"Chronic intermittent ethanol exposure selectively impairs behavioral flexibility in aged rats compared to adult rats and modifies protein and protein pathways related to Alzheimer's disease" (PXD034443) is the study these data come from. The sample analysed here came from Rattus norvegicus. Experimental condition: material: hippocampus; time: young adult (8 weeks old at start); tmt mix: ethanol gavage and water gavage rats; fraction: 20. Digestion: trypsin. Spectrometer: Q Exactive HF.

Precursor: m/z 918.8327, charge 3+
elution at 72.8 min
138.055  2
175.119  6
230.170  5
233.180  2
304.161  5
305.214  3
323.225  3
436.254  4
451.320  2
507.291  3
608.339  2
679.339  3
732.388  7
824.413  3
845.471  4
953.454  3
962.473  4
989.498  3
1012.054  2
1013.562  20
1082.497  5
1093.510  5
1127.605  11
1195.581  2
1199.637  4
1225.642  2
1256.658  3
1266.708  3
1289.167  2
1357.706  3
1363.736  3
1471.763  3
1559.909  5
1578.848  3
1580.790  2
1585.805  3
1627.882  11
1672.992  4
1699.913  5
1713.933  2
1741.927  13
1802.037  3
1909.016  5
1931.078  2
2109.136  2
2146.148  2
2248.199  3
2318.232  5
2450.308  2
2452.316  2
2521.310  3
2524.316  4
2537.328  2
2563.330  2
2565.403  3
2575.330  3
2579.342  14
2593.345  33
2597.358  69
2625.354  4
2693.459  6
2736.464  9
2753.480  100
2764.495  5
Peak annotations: y1 (175.119); y2 (304.161); tag ion (305.214); b1 (436.254); b2 (507.291); b3 (608.339); y6 (732.388); b5 (824.413); y7 (845.471); b6 (953.454); b13++ (1012.054); y9 (1013.562); b7 (1082.497); y10 (1127.605); b8 (1195.581); y11 (1559.909); b9 (1627.882); y12 (1672.992); a10 (1713.933); b10 (1741.927); y13 (1802.037); y14 (1931.078); y17 (2248.199); b18-NH3 (2563.330)
Likeliest peptide: [TMTpro]-MATSEEELK[TMTpro]NPAISLVEER [99%]
Mods: a TMTpro tag on the N-terminus and a TMTpro tag on K9
Molecular formula: C106[13C]14H202N26[15N]4O40S
Calculated monoisotopic mass: 2753.4766 Da
Backbone bonds with an ion: 13 of 18
Protein's organism: Rattus norvegicus
Measured neutral mass: 2753.476 Da
Order not shown by the fragments: S4-E5, P11-A12, S14-E17